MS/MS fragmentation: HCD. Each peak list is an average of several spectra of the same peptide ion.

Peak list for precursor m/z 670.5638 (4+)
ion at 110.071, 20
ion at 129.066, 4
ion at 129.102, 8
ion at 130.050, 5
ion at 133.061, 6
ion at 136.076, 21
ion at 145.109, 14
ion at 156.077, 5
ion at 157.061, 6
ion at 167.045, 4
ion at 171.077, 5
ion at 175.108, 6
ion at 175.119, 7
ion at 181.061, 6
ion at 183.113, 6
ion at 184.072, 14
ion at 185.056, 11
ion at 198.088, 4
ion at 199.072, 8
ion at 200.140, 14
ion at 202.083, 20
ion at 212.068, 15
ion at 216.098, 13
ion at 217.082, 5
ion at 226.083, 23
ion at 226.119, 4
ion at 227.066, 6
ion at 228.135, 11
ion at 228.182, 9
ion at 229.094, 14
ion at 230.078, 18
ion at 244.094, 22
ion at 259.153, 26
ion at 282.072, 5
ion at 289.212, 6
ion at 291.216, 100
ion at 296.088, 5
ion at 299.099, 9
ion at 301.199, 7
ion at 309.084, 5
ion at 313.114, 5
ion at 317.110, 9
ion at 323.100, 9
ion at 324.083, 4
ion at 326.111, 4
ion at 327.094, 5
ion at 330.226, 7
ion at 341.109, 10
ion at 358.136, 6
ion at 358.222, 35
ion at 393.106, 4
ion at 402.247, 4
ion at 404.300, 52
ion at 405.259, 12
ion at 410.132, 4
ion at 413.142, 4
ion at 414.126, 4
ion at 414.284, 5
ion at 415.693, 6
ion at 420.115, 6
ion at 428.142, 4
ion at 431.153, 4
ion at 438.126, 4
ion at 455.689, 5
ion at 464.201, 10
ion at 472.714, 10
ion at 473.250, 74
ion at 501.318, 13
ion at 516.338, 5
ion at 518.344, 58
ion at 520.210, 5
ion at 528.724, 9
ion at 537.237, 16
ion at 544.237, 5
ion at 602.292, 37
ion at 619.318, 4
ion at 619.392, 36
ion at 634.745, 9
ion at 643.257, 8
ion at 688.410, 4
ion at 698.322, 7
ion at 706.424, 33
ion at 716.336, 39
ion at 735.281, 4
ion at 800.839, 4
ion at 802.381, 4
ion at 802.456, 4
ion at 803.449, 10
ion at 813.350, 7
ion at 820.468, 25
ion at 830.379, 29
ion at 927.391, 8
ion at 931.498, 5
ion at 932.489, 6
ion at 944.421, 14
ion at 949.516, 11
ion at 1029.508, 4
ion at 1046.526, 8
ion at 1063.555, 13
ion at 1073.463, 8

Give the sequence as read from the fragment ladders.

For precursor m/z 670.5638 and charge 4+: neutral mass 2678.226 Da.

y series read C-terminus first; origin at water plus a proton (19.018):
y1 291.216: +272.198 = K(+144.10)
y2 404.300: +113.084 = L/I
y3 518.344: +114.044 = N
y4 619.392: +101.048 = T
y5 706.424: +87.032 = S
y6 820.468: +114.044 = N
y7 949.516: +129.048 = E
y8 1063.555: +114.039 = N
Mass difference, last y ion to MH+: 1615.68 = residues left unassigned

b-ion ladder, read starting at the N-terminus, from a single proton (1.007):
b1 259.153: +258.146 = N with the terminal +144.10
b2 358.222: +99.069 = V
b3 473.250: +115.028 = D
b4 602.292: +129.042 = E
b5 716.336: +114.044 = N
b6 830.379: +114.043 = N
b7 944.421: +114.042 = N
b8 1073.463: +129.042 = E

b 1073.463 plus y 1063.555 differs from the neutral mass plus two protons by 543.22 = residues left unassigned

Putting the steps together: (+144.10)-NVDENNNE[gap 543.22]NENSTNLK(+144.10). This is not a full sequence. Read L as L or I.

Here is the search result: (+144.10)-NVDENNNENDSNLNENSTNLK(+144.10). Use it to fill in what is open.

543.22 Da is NDSNL, whose residues add up to 543.229.
Total: 2678.226 Da calculated, 2678.226 Da from the precursor.

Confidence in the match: 99%
Assignments: [(291.216, "y1 +K(+144.10)"), (404.300, "y2 +L"), (518.344, "y3 +N"), (619.392, "y4 +T"), (706.424, "y5 +S"), (820.468, "y6 +N"), (949.516, "y7 +E"), (1063.555, "y8 +N"), (259.153, "b1 +(+144.10)-N"), (358.222, "b2 +V"), (473.250, "b3 +D"), (602.292, "b4 +E"), (716.336, "b5 +N"), (830.379, "b6 +N"), (944.421, "b7 +N"), (1073.463, "b8 +E"), (501.318, "y3-NH3"), (688.410, "y5-H2O"), (802.456, "y6-H2O"), (931.498, "y7-H2O"), (932.489, "y7-NH3"), (1046.526, "y8-NH3"), (698.322, "b5-H2O"), (813.350, "b6-NH3"), (927.391, "b7-NH3"), (330.226, "a2"), (802.381, "a6"), (184.072, "int. SN-H2O"), (198.088, "int. TN-H2O"), (200.140, "int. NL-CO"), (202.083, "int. SN"), (216.098, "int. TN"), (226.083, "int. EN-H2O"), (228.135, "int. NL"), (229.094, "int. NN"), (230.078, "int. ND"), (244.094, "int. EN"), (299.099, "int. NDS-H2O"), (317.110, "int. NDS"), (358.136, "int. ENN"), (431.153, "int. NDSN"), (145.109, "cleaved tag")]